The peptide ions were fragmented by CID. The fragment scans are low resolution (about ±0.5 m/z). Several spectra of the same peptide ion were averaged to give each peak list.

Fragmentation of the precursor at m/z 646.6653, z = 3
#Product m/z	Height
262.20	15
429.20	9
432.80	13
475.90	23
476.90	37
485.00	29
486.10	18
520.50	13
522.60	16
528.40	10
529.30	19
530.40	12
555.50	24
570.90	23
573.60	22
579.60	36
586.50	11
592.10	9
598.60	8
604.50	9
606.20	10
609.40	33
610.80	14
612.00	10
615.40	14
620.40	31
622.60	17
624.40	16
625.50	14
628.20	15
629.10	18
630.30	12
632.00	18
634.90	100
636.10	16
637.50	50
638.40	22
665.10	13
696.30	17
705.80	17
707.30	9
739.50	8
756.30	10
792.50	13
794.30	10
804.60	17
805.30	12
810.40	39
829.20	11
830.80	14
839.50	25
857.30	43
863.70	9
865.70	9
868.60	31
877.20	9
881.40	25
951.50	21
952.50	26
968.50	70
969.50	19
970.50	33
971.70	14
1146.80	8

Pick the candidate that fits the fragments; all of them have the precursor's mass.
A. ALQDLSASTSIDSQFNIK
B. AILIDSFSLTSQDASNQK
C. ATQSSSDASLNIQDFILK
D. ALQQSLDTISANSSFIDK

Chosen: D (ALQQSLDTISANSSFIDK).

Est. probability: 99%
Explained peaks: 262.20 -> y2; 476.90 -> b9-H2O²⁺; 485.00 -> y9²⁺; 528.40 -> b5; 529.30 -> b10²⁺; 609.40 -> y5; 696.30 -> y6; 705.80 -> y13²⁺; 756.30 -> b7; 810.40 -> y7; 857.30 -> b8; 868.60 -> y16-H2O²⁺; 881.40 -> y8; 952.50 -> b9-H2O; 968.50 -> y9; 969.50 -> y9 isotope; 970.50 -> b9